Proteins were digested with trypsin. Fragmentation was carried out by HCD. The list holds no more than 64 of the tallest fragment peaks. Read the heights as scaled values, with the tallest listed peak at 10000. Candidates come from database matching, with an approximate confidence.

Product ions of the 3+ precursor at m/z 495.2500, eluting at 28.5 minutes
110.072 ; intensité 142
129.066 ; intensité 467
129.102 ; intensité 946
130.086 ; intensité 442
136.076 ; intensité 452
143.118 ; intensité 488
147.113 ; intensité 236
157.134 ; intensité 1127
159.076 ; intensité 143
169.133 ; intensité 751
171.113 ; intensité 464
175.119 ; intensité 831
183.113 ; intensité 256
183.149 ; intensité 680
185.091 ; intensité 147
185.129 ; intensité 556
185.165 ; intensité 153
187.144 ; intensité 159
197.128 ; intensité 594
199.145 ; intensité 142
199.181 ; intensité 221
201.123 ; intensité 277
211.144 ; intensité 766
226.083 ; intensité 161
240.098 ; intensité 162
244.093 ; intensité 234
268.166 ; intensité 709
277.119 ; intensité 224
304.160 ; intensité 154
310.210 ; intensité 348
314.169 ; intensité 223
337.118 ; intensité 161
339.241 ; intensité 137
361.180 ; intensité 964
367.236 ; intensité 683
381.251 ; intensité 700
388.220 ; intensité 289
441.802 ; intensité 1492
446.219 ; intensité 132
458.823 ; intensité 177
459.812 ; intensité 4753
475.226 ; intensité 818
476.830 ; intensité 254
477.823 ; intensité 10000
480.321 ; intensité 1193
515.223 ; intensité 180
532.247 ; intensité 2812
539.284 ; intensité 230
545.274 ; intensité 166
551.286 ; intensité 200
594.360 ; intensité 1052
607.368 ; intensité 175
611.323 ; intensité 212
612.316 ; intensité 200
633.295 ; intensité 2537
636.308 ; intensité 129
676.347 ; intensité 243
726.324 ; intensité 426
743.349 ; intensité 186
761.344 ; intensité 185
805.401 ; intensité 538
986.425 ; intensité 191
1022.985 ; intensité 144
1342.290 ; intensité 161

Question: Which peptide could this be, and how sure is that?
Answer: LPVAVNEQTGNGER
Confidence: probable, 90%

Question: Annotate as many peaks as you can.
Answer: y1 (175.119), a2 (183.149), b2 (211.144), int PVA (268.166), y2 (304.160), b3 (310.210), y3 (361.180), int PVAV (367.236), b4 (381.251), y4 (475.226), b5 (480.321), y5-NH3 (515.223), y5 (532.247), b6 (594.360), y6 (633.295), y7-H2O (743.349), y7 (761.344), y9-H2O (986.425)

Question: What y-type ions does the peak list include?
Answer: y1, y2, y3, y4, y5, y6 and y7.